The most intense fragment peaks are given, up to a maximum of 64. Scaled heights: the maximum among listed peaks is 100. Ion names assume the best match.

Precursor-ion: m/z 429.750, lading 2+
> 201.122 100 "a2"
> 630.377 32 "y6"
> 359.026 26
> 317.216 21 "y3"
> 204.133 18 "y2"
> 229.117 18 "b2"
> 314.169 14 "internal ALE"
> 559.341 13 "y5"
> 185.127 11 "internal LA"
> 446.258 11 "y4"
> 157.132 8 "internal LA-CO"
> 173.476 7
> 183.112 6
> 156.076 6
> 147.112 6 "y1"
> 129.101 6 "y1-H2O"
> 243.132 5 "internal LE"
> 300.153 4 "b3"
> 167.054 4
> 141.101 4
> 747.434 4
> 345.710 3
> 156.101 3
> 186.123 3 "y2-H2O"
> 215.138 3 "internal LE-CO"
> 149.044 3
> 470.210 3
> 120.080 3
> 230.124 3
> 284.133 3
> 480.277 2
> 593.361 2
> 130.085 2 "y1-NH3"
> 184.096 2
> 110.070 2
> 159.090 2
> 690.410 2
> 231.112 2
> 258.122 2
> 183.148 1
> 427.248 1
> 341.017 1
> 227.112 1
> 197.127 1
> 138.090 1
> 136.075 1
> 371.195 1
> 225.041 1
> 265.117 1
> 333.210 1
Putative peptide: DLALELGK, probability 0.99
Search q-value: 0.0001
Source protein: alpha-glucosidase (ROHU_027176, A0A498MAV4)
Residues: 900-907
Measured neutral mass: 857.485 Da
Residues whose order the peaks leave open: D1-L2

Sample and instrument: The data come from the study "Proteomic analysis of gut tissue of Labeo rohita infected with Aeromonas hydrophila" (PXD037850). Organism of origin: Labeo rohita. The sample: material: intestine tissue; treatment: vehicle (PBS injection); time: 48 hours post infection. The peptides come from proteins digested with trypsin. Mass spectrometer: Orbitrap Fusion. Fragmentation method: HCD.